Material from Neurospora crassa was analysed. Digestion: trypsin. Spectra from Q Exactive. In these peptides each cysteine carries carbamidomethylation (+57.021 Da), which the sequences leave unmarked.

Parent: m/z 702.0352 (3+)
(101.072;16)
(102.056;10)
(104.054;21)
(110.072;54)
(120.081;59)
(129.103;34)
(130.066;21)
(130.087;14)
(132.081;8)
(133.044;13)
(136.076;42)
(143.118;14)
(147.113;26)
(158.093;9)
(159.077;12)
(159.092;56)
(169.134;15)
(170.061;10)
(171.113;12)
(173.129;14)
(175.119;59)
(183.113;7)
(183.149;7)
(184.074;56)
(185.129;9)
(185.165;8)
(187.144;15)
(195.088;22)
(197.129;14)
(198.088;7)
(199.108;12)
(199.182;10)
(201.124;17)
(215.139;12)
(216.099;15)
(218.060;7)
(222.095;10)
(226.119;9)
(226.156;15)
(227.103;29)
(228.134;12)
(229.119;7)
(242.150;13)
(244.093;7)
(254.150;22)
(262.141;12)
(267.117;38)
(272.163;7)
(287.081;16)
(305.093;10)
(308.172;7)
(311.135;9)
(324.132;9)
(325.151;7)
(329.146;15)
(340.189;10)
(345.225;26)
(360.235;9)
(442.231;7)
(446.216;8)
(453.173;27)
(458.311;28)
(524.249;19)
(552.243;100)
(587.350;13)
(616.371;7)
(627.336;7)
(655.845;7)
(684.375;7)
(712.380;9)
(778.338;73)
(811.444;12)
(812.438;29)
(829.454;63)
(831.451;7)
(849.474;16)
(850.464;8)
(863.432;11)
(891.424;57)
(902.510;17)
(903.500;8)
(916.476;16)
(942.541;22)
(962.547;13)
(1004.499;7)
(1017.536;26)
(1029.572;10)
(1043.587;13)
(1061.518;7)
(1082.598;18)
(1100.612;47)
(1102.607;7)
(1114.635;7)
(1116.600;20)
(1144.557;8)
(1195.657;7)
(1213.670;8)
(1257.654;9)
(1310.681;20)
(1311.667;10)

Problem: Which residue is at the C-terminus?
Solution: Arginine [R].

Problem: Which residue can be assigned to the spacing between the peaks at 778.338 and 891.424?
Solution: The spacing of 113.086 matches leucine or isoleucine (L/I), whose residue mass is 113.084.

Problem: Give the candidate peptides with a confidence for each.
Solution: HGEEVPELLGTIQNELGLR (confidence 99%)

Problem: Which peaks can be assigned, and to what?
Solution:
101.072 → imm. Q
102.056 → imm. E
110.072 → imm. H
143.118 → int LG-CO
158.093 → y1-NH3
159.077 → int GT
169.134 → int VP-CO
171.113 → int LG
175.119 → y1
187.144 → int TI-CO
195.088 → b2
197.129 → int VP
199.108 → int PE-CO
201.124 → int EV-CO
215.139 → int TI
216.099 → int NE-CO
227.103 → int PE
229.119 → int EV
242.150 → int IQ
244.093 → int NE
254.150 → int LGT-H2O
272.163 → int LGT
324.132 → b3
325.151 → b6²⁺
340.189 → int PEL
345.225 → y3
446.216 → b8²⁺
453.173 → b4
458.311 → y4
524.249 → a5
552.243 → b5
587.350 → y5
684.375 → y6-NH3
778.338 → b7
811.444 → y7-H2O
812.438 → y7-NH3
829.454 → y7
863.432 → a8
891.424 → b8
942.541 → y8
1004.499 → b9
1043.587 → y9
1061.518 → b10
1082.598 → y10-H2O
1100.612 → y10
1144.557 → b11-H2O
1257.654 → b12-H2O

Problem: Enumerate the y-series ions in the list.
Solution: y1, y3, y4, y5, y7, y8, y9 and y10.

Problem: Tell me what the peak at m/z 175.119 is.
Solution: You are looking at y1 at m/z 175.119, which corresponds to the last residue (R), charge 1+.

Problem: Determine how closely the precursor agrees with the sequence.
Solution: The calculated m/z is 702.0393, so the error is -5.8 ppm.